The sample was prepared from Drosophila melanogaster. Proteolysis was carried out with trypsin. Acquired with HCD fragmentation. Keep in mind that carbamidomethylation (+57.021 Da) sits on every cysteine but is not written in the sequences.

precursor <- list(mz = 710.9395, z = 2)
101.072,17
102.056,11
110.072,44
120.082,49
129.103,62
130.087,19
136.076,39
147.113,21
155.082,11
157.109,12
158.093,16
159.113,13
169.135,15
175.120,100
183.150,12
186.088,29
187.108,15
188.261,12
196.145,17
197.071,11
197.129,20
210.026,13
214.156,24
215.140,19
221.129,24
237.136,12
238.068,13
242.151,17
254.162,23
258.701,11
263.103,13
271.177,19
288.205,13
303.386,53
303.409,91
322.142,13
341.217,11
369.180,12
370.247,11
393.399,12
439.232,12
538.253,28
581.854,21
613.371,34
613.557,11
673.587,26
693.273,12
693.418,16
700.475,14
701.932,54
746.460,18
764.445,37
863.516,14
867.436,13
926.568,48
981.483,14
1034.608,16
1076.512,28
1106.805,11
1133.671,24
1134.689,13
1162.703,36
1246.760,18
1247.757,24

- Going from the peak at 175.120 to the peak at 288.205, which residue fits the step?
  Gap 113.085: leucine or isoleucine (L/I), residue mass 113.084.

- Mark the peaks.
  101.072 (a1); 102.056 (immonium E); 157.109 (y1-H2O); 158.093 (y1-NH3); 175.120 (y1); 214.156 (a2); 242.151 (b2); 271.177 (y2-NH3); 288.205 (y2); 370.247 (y3-NH3); 581.854 (y10-NH3^2); 700.475 (y6); 701.932 (p-H2O^2); 926.568 (y8); 1034.608 (b9); 1133.671 (b10); 1162.703 (y10-NH3); 1246.760 (b11); 1247.757 (b11 M+1)

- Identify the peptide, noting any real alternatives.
  QLPRPELISVIR - 0.99

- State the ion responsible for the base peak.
  The peak at m/z 175.120 belongs to y1, i.e. the last residue (R), charge 1+.

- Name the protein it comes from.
  Small ribosomal subunit protein bS6m (mRpS6, Q9VZD5), residues 12 to 23.

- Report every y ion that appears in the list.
  y1, y2, y6 and y8.